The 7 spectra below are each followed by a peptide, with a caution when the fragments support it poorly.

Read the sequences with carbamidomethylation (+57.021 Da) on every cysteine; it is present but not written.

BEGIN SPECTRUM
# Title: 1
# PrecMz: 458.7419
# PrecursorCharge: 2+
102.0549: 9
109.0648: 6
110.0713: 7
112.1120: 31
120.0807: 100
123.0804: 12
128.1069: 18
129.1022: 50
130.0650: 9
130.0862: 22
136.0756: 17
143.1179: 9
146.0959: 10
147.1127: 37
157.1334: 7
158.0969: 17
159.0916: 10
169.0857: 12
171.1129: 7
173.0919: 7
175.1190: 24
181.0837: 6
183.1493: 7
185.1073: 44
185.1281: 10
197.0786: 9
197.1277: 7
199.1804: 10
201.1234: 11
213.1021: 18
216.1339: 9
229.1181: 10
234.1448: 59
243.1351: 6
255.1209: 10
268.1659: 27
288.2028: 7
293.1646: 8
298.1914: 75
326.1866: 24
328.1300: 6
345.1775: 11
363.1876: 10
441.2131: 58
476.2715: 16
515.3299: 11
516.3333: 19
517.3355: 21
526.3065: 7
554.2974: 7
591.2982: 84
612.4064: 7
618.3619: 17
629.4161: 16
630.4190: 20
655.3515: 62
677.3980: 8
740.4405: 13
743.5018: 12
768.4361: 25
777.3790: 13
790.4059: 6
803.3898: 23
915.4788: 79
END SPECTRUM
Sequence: [Delta:H(2)C(2)]-IWDLESK (probable)
Assignments: {"102.0549": "immonium E", "112.1120": "a1", "129.1022": "y1-H2O", "130.0862": "y1-NH3", "147.1127": "y1", "159.0916": "immonium W", "216.1339": "y2-H2O", "234.1448": "y2", "298.1914": "a2", "326.1866": "b2", "345.1775": "y3-H2O", "363.1876": "y3", "441.2131": "b3", "476.2715": "y4", "526.3065": "a4", "554.2974": "b4", "591.2982": "y5", "777.3790": "y6"}

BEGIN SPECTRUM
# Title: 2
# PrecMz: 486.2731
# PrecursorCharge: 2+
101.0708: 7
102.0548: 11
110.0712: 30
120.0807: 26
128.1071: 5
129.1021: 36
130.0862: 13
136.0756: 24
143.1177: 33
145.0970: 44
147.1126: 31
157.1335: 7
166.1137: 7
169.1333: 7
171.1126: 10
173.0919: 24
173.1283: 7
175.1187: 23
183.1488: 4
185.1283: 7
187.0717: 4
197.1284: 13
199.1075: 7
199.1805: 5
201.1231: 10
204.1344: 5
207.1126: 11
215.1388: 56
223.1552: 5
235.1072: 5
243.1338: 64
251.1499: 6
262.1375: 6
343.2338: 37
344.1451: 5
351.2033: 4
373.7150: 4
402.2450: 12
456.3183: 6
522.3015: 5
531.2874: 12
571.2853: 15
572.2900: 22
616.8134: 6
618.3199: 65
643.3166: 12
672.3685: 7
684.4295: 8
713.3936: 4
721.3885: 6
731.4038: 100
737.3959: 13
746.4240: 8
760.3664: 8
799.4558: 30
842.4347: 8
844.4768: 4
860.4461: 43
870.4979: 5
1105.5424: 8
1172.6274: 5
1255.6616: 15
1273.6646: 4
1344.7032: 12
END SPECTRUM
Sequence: TADDIIPVK (secure)
Assignments: {"129.1021": "y1-H2O", "130.0862": "y1-NH3", "145.0970": "a2", "147.1126": "y1", "173.0919": "b2", "343.2338": "y3", "456.3183": "y4", "684.4295": "y6", "799.4558": "y7", "870.4979": "y8"}

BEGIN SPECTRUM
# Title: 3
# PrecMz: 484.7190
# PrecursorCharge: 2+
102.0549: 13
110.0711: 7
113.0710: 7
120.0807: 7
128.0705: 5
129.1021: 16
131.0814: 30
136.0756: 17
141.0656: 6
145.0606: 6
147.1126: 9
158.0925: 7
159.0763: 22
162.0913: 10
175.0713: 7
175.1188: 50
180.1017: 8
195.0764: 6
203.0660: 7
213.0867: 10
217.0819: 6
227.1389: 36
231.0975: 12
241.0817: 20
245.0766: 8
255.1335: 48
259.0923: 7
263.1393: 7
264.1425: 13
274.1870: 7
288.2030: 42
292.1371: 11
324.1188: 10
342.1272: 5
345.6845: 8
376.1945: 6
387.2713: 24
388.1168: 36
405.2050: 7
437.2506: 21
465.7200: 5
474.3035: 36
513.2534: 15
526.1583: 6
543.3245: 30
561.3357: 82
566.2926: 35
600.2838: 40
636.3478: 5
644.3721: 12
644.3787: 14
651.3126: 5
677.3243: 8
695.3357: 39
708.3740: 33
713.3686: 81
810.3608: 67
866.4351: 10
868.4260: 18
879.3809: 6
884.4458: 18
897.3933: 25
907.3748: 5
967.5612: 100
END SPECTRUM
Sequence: ASDEEYVR (secure)
Assignments: {"102.0549": "immonium E", "131.0814": "a2", "136.0756": "immonium Y", "141.0656": "b2-H2O", "158.0925": "y1-NH3", "159.0763": "b2", "175.1188": "y1", "274.1870": "y2", "437.2506": "y3", "566.2926": "y4", "677.3243": "y5-H2O", "695.3357": "y5", "810.3608": "y6", "879.3809": "y7-H2O", "897.3933": "y7"}

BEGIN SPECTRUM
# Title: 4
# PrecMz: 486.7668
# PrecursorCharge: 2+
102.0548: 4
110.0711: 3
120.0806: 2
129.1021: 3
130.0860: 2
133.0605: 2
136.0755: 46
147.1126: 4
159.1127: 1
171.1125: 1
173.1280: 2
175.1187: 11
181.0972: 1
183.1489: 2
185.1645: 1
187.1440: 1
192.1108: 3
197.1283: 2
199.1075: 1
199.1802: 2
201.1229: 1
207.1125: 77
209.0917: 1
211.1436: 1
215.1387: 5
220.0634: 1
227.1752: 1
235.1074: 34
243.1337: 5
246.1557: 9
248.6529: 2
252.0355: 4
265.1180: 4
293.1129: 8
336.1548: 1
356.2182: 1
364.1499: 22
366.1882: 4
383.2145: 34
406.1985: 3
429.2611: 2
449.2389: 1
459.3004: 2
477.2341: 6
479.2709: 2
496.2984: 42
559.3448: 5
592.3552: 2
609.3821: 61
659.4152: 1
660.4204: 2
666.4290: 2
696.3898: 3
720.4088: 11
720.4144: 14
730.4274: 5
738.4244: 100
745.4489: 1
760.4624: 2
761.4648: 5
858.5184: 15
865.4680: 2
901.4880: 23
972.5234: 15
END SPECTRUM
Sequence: AYELIHAR (secure)
Assignments: {"102.0548": "immonium E", "110.0711": "immonium H", "136.0755": "immonium Y", "175.1187": "y1", "199.1802": "LI-CO internal", "207.1125": "a2", "215.1387": "EL-CO internal", "227.1752": "LI internal", "235.1074": "b2", "243.1337": "EL internal", "246.1557": "y2", "248.6529": "y4 2+", "265.1180": "YE-CO internal", "293.1129": "YE internal", "336.1548": "a3", "356.2182": "ELI internal", "364.1499": "b3", "366.1882": "y3-NH3", "383.2145": "y3", "406.1985": "YEL internal", "449.2389": "a4", "477.2341": "b4", "479.2709": "y4-NH3", "496.2984": "y4", "592.3552": "y5-NH3", "609.3821": "y5", "720.4144": "y6-H2O", "738.4244": "y6", "901.4880": "y7", "972.5234": "p"}

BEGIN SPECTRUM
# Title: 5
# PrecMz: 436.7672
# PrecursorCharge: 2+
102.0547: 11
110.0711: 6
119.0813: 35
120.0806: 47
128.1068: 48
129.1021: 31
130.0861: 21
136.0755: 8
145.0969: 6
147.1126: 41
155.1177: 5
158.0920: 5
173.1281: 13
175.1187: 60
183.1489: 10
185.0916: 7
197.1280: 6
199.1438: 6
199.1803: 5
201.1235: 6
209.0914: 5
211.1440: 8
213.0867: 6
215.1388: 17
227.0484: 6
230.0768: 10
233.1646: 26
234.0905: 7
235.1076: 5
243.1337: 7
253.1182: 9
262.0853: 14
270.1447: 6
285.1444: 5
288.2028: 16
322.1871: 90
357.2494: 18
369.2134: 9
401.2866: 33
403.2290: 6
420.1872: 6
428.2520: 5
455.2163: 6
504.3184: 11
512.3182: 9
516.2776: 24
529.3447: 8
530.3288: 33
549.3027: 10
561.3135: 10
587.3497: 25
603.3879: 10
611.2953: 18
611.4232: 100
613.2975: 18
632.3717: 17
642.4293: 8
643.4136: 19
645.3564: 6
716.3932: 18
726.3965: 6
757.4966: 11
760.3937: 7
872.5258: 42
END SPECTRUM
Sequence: [Delta:H(2)C(2)]-DKVFPLK (favoured)
Assignments: {"120.0806": "immonium F", "129.1021": "y1-H2O", "130.0861": "y1-NH3", "147.1126": "y1", "253.1182": "b2-NH3", "270.1447": "b2", "357.2494": "y3", "369.2134": "b3", "428.2520": "p-NH3 2+", "504.3184": "y4", "516.2776": "b4", "603.3879": "y5", "872.5258": "p"}

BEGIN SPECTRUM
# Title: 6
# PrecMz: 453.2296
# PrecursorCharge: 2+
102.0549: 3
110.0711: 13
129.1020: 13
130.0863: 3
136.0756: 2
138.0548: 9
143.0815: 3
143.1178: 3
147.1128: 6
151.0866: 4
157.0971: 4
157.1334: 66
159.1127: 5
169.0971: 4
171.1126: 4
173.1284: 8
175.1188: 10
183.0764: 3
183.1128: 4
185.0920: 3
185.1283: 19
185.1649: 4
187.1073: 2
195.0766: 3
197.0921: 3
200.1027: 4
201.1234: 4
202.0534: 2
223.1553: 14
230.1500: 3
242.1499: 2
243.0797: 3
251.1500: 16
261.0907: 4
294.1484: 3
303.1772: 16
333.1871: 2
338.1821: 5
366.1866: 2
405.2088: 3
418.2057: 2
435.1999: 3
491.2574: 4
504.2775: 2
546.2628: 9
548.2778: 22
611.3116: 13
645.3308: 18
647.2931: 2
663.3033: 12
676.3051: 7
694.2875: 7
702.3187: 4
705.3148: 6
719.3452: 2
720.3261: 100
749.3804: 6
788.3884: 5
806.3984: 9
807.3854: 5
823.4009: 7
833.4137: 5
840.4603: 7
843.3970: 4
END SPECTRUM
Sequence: ALGDGGTGTR picked at isotope +1 (secure)
Assignments: {"143.1178": "LG-CO internal", "157.1334": "a2", "171.1126": "LG internal", "175.1188": "y1", "185.1283": "b2", "242.1499": "b3", "333.1871": "y3", "491.2574": "y5", "548.2778": "y6", "663.3033": "y7", "702.3187": "y8-H2O", "720.3261": "y8", "833.4137": "y9"}

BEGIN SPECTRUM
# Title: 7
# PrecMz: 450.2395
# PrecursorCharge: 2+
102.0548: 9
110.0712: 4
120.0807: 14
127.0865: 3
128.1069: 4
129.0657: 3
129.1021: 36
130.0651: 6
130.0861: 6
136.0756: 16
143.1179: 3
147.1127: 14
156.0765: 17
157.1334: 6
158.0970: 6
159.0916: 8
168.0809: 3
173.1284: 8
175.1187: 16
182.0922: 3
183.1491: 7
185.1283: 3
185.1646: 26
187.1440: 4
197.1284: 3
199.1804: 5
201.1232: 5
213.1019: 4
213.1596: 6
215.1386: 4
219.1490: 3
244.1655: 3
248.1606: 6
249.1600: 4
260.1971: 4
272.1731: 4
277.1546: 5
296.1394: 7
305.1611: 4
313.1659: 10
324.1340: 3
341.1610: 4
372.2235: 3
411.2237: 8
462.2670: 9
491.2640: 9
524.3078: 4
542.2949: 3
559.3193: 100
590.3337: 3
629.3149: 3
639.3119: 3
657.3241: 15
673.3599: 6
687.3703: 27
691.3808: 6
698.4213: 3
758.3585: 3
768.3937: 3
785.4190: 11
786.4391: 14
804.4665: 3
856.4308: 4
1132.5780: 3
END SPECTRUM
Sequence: [Delta:H(2)C(2)]-QWPSISR (uncertain)
Assignments: {"127.0865": "a1", "159.0916": "immonium W", "175.1187": "y1", "313.1659": "a2", "324.1340": "b2-NH3", "341.1610": "b2", "462.2670": "y4", "542.2949": "y5-NH3", "559.3193": "y5"}

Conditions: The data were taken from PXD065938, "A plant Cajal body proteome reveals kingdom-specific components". The biological material was derived from Nicotiana benthamiana. Formaldehyde-fixed leaves; FANS then FAPS of CoilinA-GFP particles, ultracentrifugation; or TurboID biotin labelling with streptavidin enrichment. SDS-PAGE in-gel digestion, C18 StageTips; nanoLC-MS/MS on Exploris 480 (top20 HCD) or Q Exactive HF (top7). Protease used: trypsin. Multiply charged fragments may be listed at their singly charged m/z, since the data were charge-deconvoluted.